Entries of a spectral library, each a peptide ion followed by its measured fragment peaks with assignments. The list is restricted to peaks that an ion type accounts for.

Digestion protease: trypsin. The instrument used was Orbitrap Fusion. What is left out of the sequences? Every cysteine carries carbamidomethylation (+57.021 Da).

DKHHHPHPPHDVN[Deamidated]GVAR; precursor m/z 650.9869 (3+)
[175.12,9] y1+
[226.12,11] b2-H2O+
[235.12,24] internal HP
[275.12,19] internal HH
[363.18,7] b3-H2O+
[402.24,24] y4+
[434.72,17] y8++
[483.24,18] y9++
[509.24,7] internal HHHP
[518.25,8] b4+
[531.77,100] y10++
[591.30,6] y11-H2O++
[600.29,7] y11++
[610.79,7] b10++
[616.34,8] y6+
[627.31,10] a5+
[637.29,8] b5-H2O+
[648.83,15] y12++
[655.31,22] b5+
[661.30,8] internal PPHDVN[Deamidated]
[708.35,7] y13-H2O++
[785.88,9] y14++
[854.41,10] y15++
[868.43,10] y8+
[889.42,24] b7+
[965.48,15] y9+
[1062.53,27] y10+
[1296.65,8] y12+
[1297.66,8] y12+ 13C
How sure: 98%

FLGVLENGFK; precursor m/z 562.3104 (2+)
[120.08,100] immonium F
[129.10,9] y1-H2O+
[130.09,1] y1-NH3+
[147.11,8] y1+
[157.10,1] internal GV
[233.16,61] a2+
[243.13,4] internal LE
[261.16,15] b2+
[270.18,6] internal LGV
[294.18,4] y2+
[301.11,3] internal ENG
[318.18,12] b3+
[319.14,4] internal NGF
[351.20,11] y3+
[357.18,1] internal LEN
[399.22,2] internal GVLE
[414.20,1] internal LENG
[448.22,5] y4-NH3+
[465.24,16] y4+
[576.28,3] y5-H2O+
[577.26,3] y5-NH3+
[594.29,13] y5+
[689.36,4] y6-H2O+
[690.35,3] y6-NH3+
[707.37,28] y6+
[806.43,5] y7+
[845.45,3] y8-H2O+
[846.43,5] y8-NH3+
[863.46,55] y8+
[976.55,7] y9+
How sure: 99%